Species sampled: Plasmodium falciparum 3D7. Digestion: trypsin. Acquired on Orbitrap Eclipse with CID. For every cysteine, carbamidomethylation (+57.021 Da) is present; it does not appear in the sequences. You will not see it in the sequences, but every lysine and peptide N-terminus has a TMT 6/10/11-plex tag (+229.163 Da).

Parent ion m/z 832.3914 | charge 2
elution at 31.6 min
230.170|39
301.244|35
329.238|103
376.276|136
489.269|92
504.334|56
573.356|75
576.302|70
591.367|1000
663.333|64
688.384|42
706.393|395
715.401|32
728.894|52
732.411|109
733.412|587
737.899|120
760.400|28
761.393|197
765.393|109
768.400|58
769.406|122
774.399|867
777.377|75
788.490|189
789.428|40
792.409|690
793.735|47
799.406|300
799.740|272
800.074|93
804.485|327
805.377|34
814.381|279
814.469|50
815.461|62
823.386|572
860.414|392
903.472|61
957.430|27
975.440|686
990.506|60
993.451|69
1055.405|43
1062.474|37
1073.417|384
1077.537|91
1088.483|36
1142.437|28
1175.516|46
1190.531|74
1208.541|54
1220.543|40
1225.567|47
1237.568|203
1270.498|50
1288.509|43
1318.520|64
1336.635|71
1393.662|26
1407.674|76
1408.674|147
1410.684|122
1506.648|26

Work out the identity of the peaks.
591.367 [y3], 975.440 [b7-H3PO4], 823.386 [precursor-H2O++], 706.393 [y4], 860.414 [b6-H3PO4], 1073.417 [b7], 1237.568 [y9-H3PO4], 376.276 [y1], 329.238 [b1], 489.269 [b2], 1077.537 [y8-H3PO4], 777.377 [b5], 573.356 [y3-H2O], 1190.531 [b9-H3PO4], 576.302 [b3], 663.333 [b4], 1318.520 [y9-NH3], 903.472 [y6-H3PO4], 990.506 [y7-H3PO4], 504.334 [y2], 1270.498 [b9-H2O], 1175.516 [y8], 1288.509 [b9], 1055.405 [b7-H2O], 688.384 [y4-H2O], 789.428 [y5-H3PO4], 230.170 [intact tag], 1062.474 [b8-H3PO4], 1088.483 [y7], 301.244 [a1], 1142.437 [b8-H2O]

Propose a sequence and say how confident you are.
VCSSNT(ph)DSQK
Est. probability: 99%